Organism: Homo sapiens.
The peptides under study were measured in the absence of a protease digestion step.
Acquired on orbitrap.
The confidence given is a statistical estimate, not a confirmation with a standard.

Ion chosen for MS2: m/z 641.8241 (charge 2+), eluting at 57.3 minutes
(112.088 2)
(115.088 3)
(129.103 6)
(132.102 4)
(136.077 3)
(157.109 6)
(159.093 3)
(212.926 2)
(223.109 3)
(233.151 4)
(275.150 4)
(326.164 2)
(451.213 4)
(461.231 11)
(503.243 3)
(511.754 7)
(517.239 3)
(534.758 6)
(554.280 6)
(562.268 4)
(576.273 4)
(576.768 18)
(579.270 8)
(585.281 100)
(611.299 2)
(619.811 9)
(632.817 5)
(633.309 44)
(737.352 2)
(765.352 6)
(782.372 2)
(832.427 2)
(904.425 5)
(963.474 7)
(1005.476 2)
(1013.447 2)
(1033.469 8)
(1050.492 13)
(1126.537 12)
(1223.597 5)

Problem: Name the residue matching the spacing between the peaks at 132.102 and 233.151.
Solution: Peak-to-peak difference 101.049; matches threonine (T), residue mass 101.048.

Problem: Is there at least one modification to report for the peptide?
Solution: Modifications to report: none.

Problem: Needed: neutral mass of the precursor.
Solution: 1281.634 Da, the result of (m/z minus 1.00728) times 2.

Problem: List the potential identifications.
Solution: RYMQWRETI
Probability: 0.99

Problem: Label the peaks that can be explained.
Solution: y1 = 132.102, y2 = 233.151, y6 = 832.427, y7 = 963.474, y8 = 1126.537, b3 = 451.213, b4 = 579.270, b5 = 765.352, b6++ = 461.231, b7 = 1050.492, b8++ = 576.273, b6-NH3 = 904.425, b7-NH3 = 1033.469, b7-NH3++ = 517.239, a5 = 737.352, parent-H2O++ = 632.817, parent-NH3++ = 633.309, imm. R-NH3 = 112.088, imm. Y = 136.077, imm. W = 159.093

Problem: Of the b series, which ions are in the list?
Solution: b3, b4, b5, b6, b7 and b8.

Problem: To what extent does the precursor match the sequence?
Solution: The calculated m/z comes out at 641.8217, for an error of +3.8 ppm.

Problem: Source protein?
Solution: Inositol-trisphosphate 3-kinase B (ITPKB, P27987), residues 795 to 803.

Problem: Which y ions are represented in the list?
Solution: y1, y2, y6, y7 and y8.